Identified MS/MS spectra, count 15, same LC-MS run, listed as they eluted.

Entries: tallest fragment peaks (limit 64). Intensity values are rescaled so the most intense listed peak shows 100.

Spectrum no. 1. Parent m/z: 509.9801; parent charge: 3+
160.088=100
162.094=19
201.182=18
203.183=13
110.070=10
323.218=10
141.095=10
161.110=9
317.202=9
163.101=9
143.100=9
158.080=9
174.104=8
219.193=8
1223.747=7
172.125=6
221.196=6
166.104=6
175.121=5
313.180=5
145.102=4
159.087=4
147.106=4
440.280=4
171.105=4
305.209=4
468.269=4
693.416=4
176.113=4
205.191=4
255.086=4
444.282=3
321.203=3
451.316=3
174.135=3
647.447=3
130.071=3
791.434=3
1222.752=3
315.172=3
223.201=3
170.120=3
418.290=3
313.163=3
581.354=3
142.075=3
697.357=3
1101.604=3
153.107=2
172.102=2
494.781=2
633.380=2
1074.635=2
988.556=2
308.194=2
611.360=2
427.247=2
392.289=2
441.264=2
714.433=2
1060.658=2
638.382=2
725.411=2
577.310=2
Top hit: [iTRAQ8plex]-YLGSRPVK[iTRAQ8plex]
Confidence: strong
Theoretical neutral mass: 1526.9394 Da
Protein: Splicing factor 3B subunit 3 (Sf3b3, Q921M3)
Species: Mus musculus
Measured neutral mass: 1526.918 Da
Residues whose order the peaks leave open: P6-V7
Peak identities: {"440.280": "a1", "305.209": "whole tag", "468.269": "b1", "451.316": "y1", "647.447": "y3", "581.354": "b2", "441.264": "b5++", "1060.658": "y7", "638.382": "b3", "725.411": "b4"}

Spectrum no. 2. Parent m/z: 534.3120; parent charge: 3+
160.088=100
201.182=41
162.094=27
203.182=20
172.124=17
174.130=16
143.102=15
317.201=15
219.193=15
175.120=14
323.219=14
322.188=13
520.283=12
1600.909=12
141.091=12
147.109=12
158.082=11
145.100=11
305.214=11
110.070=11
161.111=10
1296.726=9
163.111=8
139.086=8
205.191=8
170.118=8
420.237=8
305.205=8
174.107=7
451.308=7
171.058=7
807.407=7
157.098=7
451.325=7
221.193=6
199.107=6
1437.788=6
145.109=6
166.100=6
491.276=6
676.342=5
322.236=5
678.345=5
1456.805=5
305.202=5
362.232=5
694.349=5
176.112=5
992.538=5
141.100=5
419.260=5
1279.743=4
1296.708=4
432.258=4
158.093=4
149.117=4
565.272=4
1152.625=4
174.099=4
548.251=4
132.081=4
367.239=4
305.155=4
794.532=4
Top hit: [iTRAQ8plex]-GK[iTRAQ8plex]ELNEFR
Confidence: strong
Theoretical neutral mass: 1599.9194 Da
Protein: Prefoldin subunit 2 (Pfdn2, O70591)
Species: Mus musculus
Measured neutral mass: 1599.914 Da
Residues whose order the peaks leave open: N5-E6
Peak identities: {"175.120": "y1", "322.188": "y2", "305.214": "whole tag", "807.407": "y6", "678.345": "y5", "362.232": "b1", "1279.743": "b6", "158.093": "y1-NH3", "565.272": "y4", "548.251": "y4-NH3", "305.155": "y2-NH3", "794.532": "b2"}

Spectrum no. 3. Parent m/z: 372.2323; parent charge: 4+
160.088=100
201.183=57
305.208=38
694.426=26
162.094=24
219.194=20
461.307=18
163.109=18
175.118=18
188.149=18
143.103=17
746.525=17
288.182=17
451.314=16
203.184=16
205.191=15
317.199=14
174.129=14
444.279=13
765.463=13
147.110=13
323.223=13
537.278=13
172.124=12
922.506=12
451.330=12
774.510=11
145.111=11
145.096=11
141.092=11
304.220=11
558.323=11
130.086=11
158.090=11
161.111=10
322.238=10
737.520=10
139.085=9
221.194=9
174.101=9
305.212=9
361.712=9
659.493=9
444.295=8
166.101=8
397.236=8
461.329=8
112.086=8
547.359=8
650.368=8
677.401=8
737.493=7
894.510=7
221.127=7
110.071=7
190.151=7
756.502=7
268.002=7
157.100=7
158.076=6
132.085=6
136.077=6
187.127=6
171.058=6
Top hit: [iTRAQ8plex]-RNFAELK[iTRAQ8plex]
Confidence: strong
Theoretical neutral mass: 1484.8925 Da
Protein: Large ribosomal subunit protein uL30 (Rpl7, P14148)
Species: Mus musculus
Measured neutral mass: 1484.900 Da
Residues whose order the peaks leave open: none
Peak identities: {"694.426": "a3", "461.307": "b1", "288.182": "b2++", "451.314": "y1", "922.506": "b5", "558.323": "b2-NH3", "305.212": "whole tag", "361.712": "b3++", "397.236": "b4++", "112.086": "R-NH3 immonium", "547.359": "a2", "894.510": "y5-NH3"}

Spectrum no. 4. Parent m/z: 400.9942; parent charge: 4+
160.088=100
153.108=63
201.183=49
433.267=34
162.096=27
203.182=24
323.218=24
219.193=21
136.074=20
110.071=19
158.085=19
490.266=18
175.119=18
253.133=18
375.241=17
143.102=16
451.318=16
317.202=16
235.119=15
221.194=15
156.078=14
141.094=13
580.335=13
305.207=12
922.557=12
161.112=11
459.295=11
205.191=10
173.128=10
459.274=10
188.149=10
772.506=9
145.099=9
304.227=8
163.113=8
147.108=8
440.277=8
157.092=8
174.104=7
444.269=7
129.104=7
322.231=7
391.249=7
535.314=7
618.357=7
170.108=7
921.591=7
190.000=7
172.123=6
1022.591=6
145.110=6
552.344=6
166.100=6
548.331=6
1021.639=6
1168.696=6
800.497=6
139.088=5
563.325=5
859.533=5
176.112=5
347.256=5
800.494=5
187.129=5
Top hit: [iTRAQ8plex]-QFVK[iTRAQ8plex]DSIR
Confidence: strong
Theoretical neutral mass: 1599.9558 Da
Protein: Protein transport protein Sec61 subunit gamma (Sec61g, P60060)
Species: Mus musculus
Measured neutral mass: 1599.948 Da
Residues whose order the peaks leave open: S6-I7
Peak identities: {"433.267": "b1", "490.266": "y4", "175.119": "y1", "375.241": "y3", "580.335": "b2", "922.557": "y5", "552.344": "a2", "1021.639": "y6", "1168.696": "y7"}

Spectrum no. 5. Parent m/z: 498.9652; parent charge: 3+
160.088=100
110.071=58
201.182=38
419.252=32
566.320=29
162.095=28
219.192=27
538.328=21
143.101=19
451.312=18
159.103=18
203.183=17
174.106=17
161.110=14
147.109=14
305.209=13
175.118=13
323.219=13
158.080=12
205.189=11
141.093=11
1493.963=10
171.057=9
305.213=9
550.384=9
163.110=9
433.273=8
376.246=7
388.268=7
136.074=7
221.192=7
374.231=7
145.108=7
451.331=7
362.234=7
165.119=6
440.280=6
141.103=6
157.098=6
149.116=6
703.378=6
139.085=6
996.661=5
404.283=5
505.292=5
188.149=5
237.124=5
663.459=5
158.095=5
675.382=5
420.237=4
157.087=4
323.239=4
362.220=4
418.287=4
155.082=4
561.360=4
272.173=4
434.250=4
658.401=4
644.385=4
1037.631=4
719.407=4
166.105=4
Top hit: [iTRAQ8plex]-NFHELVK[iTRAQ8plex]
Confidence: very strong
Theoretical neutral mass: 1493.8816 Da
Protein: DNA repair protein RAD50 (Rad50, P70388)
Species: Mus musculus
Measured neutral mass: 1493.874 Da
Residues whose order the peaks leave open: none
Peak identities: {"110.071": "H immonium", "419.252": "b1", "566.320": "b2", "538.328": "a2", "451.312": "y1", "305.209": "whole tag", "550.384": "y2", "703.378": "b3", "663.459": "y3", "675.382": "a3"}

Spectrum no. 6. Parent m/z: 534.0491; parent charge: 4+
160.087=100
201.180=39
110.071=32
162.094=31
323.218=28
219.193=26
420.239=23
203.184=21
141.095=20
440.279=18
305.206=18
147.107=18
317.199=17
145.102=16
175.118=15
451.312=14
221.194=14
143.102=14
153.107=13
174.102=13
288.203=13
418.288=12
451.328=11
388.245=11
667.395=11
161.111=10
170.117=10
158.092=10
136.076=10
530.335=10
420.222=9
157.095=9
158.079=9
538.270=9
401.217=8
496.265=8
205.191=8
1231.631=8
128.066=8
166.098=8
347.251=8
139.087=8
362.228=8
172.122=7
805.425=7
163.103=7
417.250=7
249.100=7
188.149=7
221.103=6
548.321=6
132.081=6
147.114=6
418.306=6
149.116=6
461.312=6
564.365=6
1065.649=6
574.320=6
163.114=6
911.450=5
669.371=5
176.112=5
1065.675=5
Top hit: [iTRAQ8plex]-DLEQK[iTRAQ8plex]DEHLELR
Confidence: very strong
Theoretical neutral mass: 2132.1687 Da
Protein: Microtubule-associated protein 1A (Map1a, Q9QYR6)
Species: Mus musculus
Measured neutral mass: 2132.167 Da
Residues whose order the peaks leave open: L2-K5
Peak identities: {"110.071": "H immonium", "420.239": "b1", "175.118": "y1", "288.203": "y2", "667.395": "y5", "158.092": "y1-NH3", "530.335": "y4", "417.250": "y3", "911.450": "y7", "669.371": "b6++"}

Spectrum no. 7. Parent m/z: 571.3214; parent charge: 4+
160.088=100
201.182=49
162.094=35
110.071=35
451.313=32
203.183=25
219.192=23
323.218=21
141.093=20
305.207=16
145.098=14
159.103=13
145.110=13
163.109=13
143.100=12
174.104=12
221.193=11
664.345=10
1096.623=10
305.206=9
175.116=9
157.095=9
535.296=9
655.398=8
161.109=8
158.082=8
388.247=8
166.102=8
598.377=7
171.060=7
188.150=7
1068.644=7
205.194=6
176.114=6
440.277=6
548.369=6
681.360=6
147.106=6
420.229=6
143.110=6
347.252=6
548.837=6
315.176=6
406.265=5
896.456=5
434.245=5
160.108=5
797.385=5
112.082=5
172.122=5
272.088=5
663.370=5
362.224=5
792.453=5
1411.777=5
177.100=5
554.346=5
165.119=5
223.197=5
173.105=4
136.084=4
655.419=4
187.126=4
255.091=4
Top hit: [iTRAQ8plex]-TEEK[iTRAQ8plex]ISDSEGFK[iTRAQ8plex]
Confidence: strong
Theoretical neutral mass: 2281.2570 Da
Protein: Splicing factor, proline- and glutamine-rich (Sfpq, Q8VIJ6)
Species: Mus musculus
Measured neutral mass: 2281.256 Da
Residues whose order the peaks leave open: I5-D7, S8-E9
Peak identities: {"451.313": "y1", "305.207": "whole tag", "664.345": "b3", "1096.623": "b4", "535.296": "b2", "655.398": "y3", "598.377": "y2", "1068.644": "a4", "548.837": "b4++", "406.265": "b1", "1411.777": "b7"}

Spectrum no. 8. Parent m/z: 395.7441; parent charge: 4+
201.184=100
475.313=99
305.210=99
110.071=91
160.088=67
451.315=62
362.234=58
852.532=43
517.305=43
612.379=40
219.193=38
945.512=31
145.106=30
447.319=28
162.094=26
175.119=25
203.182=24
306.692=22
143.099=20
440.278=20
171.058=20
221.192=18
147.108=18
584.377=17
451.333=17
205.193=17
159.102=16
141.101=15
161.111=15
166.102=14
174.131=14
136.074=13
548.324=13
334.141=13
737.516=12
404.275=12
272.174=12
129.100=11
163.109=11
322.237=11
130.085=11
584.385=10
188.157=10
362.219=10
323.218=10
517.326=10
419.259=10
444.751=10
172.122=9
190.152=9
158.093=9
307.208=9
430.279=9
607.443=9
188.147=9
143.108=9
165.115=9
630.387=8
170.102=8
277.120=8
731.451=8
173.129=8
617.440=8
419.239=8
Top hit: [iTRAQ8plex]-GLHFEGALK[iTRAQ8plex]
Confidence: strong
Theoretical neutral mass: 1578.9343 Da
Protein: Dipeptidyl peptidase 9 (Dpp9, Q8BVG4)
Species: Mus musculus
Measured neutral mass: 1578.947 Da
Residues whose order the peaks leave open: F4-E5, A7-L8
Peak identities: {"475.313": "b2", "110.071": "H immonium", "451.315": "y1", "362.234": "b1", "612.379": "b3", "945.512": "b6", "447.319": "a2", "306.692": "b3++", "334.141": "int FEG", "584.385": "a3", "444.751": "b5++"}

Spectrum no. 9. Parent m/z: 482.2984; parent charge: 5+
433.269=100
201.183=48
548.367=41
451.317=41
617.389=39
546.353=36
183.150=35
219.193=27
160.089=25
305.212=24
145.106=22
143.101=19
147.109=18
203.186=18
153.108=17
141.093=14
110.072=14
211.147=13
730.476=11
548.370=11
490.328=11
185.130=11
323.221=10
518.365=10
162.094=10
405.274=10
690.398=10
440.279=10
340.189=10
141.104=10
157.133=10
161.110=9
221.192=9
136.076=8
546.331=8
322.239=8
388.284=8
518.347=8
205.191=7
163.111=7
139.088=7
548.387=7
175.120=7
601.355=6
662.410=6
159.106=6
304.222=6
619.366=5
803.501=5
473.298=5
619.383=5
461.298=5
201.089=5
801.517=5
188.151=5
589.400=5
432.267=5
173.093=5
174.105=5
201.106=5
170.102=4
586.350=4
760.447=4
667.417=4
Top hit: [iTRAQ8plex]-QLALAEGK[iTRAQ8plex]PIETPK[iTRAQ8plex]
Confidence: very strong
Theoretical neutral mass: 2406.4614 Da
Protein: Methionine--tRNA ligase, cytoplasmic (Mars1, Q68FL6)
Species: Mus musculus
Measured neutral mass: 2406.456 Da
Residues whose order the peaks leave open: E6-T12
Peak identities: {"433.269": "b1", "451.317": "y1", "617.389": "b3", "546.353": "b2", "305.212": "whole tag", "730.476": "b4", "548.370": "y2", "518.365": "a2", "405.274": "a1", "601.355": "int EGK[iTRAQ8plex]-H2O", "619.366": "int EGK[iTRAQ8plex]", "801.517": "b5", "589.400": "a3", "760.447": "y4-H2O"}

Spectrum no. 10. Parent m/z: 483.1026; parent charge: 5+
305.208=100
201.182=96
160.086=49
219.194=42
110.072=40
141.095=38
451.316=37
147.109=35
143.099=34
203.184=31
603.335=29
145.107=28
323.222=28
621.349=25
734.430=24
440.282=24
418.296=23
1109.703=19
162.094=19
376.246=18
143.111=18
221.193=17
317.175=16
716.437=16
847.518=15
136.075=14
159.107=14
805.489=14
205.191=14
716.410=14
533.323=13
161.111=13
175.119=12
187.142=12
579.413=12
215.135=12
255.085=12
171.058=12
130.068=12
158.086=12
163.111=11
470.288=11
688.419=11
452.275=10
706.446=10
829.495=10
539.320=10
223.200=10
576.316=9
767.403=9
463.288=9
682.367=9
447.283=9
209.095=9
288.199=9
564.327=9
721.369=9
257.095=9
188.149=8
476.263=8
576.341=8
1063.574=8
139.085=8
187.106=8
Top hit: [iTRAQ8plex]-TGTGLLLTLQPEK[iTRAQ8plex]K[iTRAQ8plex]
Confidence: very strong
Theoretical neutral mass: 2410.4927 Da
Protein: Lysosomal acid glucosylceramidase (Gba1, P17439)
Species: Mus musculus
Measured neutral mass: 2410.477 Da
Residues whose order the peaks leave open: T1-G2, L7-Q10, P11-K13
Peak identities: {"451.316": "y1", "603.335": "b4-H2O", "621.349": "b4", "734.430": "b5", "1109.703": "y4", "847.518": "b6", "829.495": "b6-H2O", "463.288": "b2", "564.327": "b3"}

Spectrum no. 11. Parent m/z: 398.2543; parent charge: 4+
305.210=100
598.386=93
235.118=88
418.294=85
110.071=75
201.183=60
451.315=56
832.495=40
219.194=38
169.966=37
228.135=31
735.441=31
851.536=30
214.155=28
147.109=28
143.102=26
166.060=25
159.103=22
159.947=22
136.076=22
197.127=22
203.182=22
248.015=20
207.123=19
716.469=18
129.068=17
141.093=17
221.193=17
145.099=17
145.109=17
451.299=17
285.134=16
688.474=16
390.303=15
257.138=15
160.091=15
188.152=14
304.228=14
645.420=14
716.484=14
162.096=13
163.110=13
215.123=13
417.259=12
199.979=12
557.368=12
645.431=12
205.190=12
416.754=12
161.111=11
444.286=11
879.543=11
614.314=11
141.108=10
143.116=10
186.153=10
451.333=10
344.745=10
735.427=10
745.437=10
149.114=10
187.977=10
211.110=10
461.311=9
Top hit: [iTRAQ8plex]-LVQIPHFK[iTRAQ8plex]
Confidence: very strong
Theoretical neutral mass: 1588.9915 Da
Protein: Zinc finger protein ZPR1 (Zpr1, Q62384)
Species: Mus musculus
Measured neutral mass: 1588.988 Da
Residues whose order the peaks leave open: V2-Q3
Peak identities: {"305.210": "whole tag", "598.386": "y2", "418.294": "b1", "110.071": "H immonium", "451.315": "y1", "832.495": "y4", "735.441": "y3", "390.303": "a1", "645.420": "b3", "417.259": "y4++ M+1", "416.754": "y4++"}

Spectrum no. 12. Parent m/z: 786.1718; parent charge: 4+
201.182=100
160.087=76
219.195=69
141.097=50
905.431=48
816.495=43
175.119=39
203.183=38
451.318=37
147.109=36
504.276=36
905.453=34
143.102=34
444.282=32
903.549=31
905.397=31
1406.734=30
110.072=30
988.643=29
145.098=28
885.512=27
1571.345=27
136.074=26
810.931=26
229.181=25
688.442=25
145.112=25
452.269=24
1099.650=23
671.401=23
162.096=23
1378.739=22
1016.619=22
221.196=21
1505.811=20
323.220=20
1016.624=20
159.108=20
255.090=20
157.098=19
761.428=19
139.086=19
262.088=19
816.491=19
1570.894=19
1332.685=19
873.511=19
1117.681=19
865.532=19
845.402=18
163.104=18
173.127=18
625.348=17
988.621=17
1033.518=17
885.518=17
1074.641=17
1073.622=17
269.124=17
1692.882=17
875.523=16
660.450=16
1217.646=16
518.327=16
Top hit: [iTRAQ8plex]-RQVQSLTC[Carbamidomethyl]EVDALK[iTRAQ8plex]GTNESLER
Confidence: very strong
Theoretical neutral mass: 3140.6709 Da
Protein: Vimentin (Vim, P20152)
Species: Mus musculus
Measured neutral mass: 3140.658 Da
Residues whose order the peaks leave open: R1-V3, C8-E9, A12-K14, G15-E18, S19-E21
Peak identities: {"905.431": "y8", "816.495": "b4", "175.119": "y1", "504.276": "y4", "1406.734": "b9", "1571.345": "parent++", "810.931": "b11++", "688.442": "b3", "452.269": "b5++", "1099.650": "b7-H2O", "1378.739": "a9", "1016.619": "b6", "1505.811": "b10", "761.428": "y11++", "1332.685": "y21-NH3++", "1117.681": "b7", "988.621": "a6", "885.518": "b5-H2O", "660.450": "a3"}

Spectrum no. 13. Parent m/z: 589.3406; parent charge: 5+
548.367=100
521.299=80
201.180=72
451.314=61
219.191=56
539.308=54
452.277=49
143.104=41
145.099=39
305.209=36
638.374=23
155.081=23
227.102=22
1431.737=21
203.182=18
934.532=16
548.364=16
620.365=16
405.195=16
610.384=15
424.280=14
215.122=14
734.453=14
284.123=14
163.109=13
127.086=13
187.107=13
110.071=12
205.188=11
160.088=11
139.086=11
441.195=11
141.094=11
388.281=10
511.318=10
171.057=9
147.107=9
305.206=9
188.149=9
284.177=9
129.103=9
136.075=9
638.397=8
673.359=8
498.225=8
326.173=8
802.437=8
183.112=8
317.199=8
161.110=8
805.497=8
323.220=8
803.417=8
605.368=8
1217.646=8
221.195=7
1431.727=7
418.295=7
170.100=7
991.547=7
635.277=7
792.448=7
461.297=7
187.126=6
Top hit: [iTRAQ8plex]-FSVPGFK[iTRAQ8plex]AEGPEVDVNLPK[iTRAQ8plex]
Confidence: strong
Theoretical neutral mass: 2941.6681 Da
Protein: AHNAK nucleoprotein (Ahnak, E9Q616)
Species: Mus musculus
Measured neutral mass: 2941.667 Da
Residues whose order the peaks leave open: P4-G5, F6-L17
Peak identities: {"548.367": "y2", "521.299": "b2-H2O", "451.314": "y1", "539.308": "b2", "452.277": "b1", "305.209": "whole tag", "638.374": "b3", "620.365": "b3-H2O", "610.384": "a3", "424.280": "a1", "284.123": "int EGP", "441.195": "int PEVD", "511.318": "a2", "792.448": "b5"}

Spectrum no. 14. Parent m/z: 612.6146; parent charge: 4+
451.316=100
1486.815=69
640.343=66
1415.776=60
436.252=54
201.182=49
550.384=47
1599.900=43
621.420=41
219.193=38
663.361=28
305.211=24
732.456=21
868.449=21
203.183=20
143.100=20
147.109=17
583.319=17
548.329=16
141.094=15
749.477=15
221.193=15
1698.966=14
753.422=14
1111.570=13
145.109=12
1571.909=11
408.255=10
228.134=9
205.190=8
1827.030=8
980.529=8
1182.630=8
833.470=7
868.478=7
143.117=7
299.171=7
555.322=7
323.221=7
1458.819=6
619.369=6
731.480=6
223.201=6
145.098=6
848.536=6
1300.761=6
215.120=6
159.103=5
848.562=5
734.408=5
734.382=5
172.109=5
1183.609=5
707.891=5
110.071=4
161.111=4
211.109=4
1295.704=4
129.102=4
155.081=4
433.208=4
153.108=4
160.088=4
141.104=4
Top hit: [iTRAQ8plex]-MFGIDK[iTRAQ8plex]DAIVQAVK[iTRAQ8plex]
Confidence: very strong
Theoretical neutral mass: 2446.4386 Da
Protein: Transketolase (Tkt, P40142)
Species: Mus musculus
Measured neutral mass: 2446.429 Da
Residues whose order the peaks leave open: none
Peak identities: {"451.316": "y1", "1486.815": "b8", "640.343": "b3", "1415.776": "b7", "436.252": "b1", "550.384": "y2", "1599.900": "b9", "621.420": "y3", "663.361": "int DK[iTRAQ8plex]D", "305.211": "whole tag", "732.456": "y4-NH3", "868.449": "b5", "583.319": "b2", "548.329": "int DK[iTRAQ8plex]", "749.477": "y4", "1698.966": "b10", "753.422": "b4", "1571.909": "a9", "408.255": "a1", "228.134": "int VQ", "1827.030": "b11", "299.171": "int VQA", "555.322": "a2", "1458.819": "a8", "619.369": "int K[iTRAQ8plex]DA", "1300.761": "b6", "433.208": "int FGID"}

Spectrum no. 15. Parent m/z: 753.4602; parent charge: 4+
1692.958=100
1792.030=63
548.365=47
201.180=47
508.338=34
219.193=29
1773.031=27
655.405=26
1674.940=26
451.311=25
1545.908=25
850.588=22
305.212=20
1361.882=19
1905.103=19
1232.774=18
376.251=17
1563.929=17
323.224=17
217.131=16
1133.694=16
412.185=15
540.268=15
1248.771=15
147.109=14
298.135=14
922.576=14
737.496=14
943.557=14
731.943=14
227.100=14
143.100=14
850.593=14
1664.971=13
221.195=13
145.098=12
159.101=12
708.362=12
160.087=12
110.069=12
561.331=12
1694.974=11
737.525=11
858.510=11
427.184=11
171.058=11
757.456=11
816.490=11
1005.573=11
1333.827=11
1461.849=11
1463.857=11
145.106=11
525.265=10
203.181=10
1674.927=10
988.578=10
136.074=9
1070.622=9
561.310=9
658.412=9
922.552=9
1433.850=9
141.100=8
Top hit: [iTRAQ8plex]-K[iTRAQ8plex]LPGEVTETEVIALGLPFGK[iTRAQ8plex]
Confidence: strong
Theoretical neutral mass: 3009.7882 Da
Protein: Polypyrimidine tract-binding protein 2 (Ptbp2, Q91Z31)
Species: Mus musculus
Measured neutral mass: 3009.812 Da
Residues whose order the peaks leave open: P3-E5, G15-P17
Peak identities: {"1692.958": "b10", "1792.030": "b11", "508.338": "y2", "655.405": "y3", "1674.940": "b10-H2O", "451.311": "y1", "1545.908": "b9-H2O", "305.212": "whole tag", "1905.103": "b12", "1232.774": "b6", "1563.929": "b9", "1133.694": "b5", "922.576": "y6", "731.943": "b8++", "850.593": "b2", "1664.971": "a10", "737.525": "b1", "1333.827": "b7", "988.578": "b13++", "658.412": "b7-H2O++"}

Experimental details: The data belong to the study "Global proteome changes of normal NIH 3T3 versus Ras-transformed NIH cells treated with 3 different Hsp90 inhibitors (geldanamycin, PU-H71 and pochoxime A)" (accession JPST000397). The biological source of the sample is Mus musculus. Experimental condition: material: cultured fibroblast cells; time: 24 h treatment; medium: DMEM with 10% fetal bovine serum; mixed in run: normal NIH-3T3 and Ras-transformed NIH-3T3 cells treated with vehicle (DMSO), geldanamycin, PU-H71 or pochoxime A. Proteolysis: trypsin. What were the spectra measured on? TripleTOF 5600.